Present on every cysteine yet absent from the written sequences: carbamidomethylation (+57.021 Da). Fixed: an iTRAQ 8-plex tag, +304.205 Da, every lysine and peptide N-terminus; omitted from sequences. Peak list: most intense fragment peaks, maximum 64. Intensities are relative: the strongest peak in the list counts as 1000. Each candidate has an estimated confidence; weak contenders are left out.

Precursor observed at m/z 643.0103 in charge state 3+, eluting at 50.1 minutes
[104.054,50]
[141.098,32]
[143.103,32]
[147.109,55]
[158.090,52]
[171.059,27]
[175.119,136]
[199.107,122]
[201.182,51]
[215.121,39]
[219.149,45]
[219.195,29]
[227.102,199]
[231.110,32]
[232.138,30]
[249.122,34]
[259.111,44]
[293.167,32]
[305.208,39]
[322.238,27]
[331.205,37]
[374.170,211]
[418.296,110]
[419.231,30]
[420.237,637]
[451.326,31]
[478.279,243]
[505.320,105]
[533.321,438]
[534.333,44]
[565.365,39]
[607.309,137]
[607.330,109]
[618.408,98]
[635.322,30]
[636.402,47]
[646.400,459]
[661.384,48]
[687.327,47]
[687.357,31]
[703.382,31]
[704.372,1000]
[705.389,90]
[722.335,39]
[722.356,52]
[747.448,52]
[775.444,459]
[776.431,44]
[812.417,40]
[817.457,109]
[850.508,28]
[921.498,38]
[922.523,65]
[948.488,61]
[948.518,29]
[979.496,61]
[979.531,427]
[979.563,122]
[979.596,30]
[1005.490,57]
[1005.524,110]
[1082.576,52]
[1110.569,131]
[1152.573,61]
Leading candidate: DLIEFGMIPEFVGR - confident
Mods: only the fixed ones; Calculated monoisotopic mass: 1926.0228 Da; Precursor mass error: -7.1 ppm; Backbone bonds with an ion: 13 of 13; Protein: ATP-dependent clpX-like chaperone, mitochondrial (Clpx, Q9JHS4); Protein's organism: Mus musculus; Neutral mass: 1926.009 Da
Matched peaks:
[104.054,50] = Imm-M
[141.098,32] = ?
[143.103,32] = ?
[147.109,55] = ?
[158.090,52] = y1-NH3
[171.059,27] = ?
[175.119,136] = y1
[199.107,122] = internal PE-CO
[201.182,51] = ?
[215.121,39] = ?
[219.149,45] = ?
[219.195,29] = ?
[227.102,199] = internal PE
[231.110,32] = ?
[232.138,30] = y2
[249.122,34] = ?
[259.111,44] = ?
[293.167,32] = ?
[305.208,39] = whole tag
[322.238,27] = ?
[331.205,37] = y3
[374.170,211] = internal PEF
[418.296,110] = ?
[419.231,30] = ?
[420.237,637] = b1
[451.326,31] = ?
[478.279,243] = y4
[505.320,105] = a2
[533.321,438] = b2
[534.333,44] = ?
[565.365,39] = ?
[607.309,137] = ?
[607.330,109] = y5
[618.408,98] = a3
[635.322,30] = ?
[636.402,47] = ?
[646.400,459] = b3
[661.384,48] = ?
[687.327,47] = ?
[687.357,31] = y6-NH3
[703.382,31] = ?
[704.372,1000] = y6
[705.389,90] = ?
[722.335,39] = ?
[722.356,52] = ?
[747.448,52] = a4
[775.444,459] = b4
[776.431,44] = ?
[812.417,40] = ?
[817.457,109] = y7
[850.508,28] = ?
[921.498,38] = ?
[922.523,65] = b5
[948.488,61] = y8
[948.518,29] = ?
[979.496,61] = ?
[979.531,427] = b6
[979.563,122] = ?
[979.596,30] = ?
[1005.490,57] = ?
[1005.524,110] = y9
[1082.576,52] = a7
[1110.569,131] = b7
[1152.573,61] = y10

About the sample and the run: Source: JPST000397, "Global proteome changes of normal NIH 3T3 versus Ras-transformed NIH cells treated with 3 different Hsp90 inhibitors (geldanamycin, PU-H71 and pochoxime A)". The sample was prepared from Mus musculus. Digested with trypsin. Measured on TripleTOF 5600.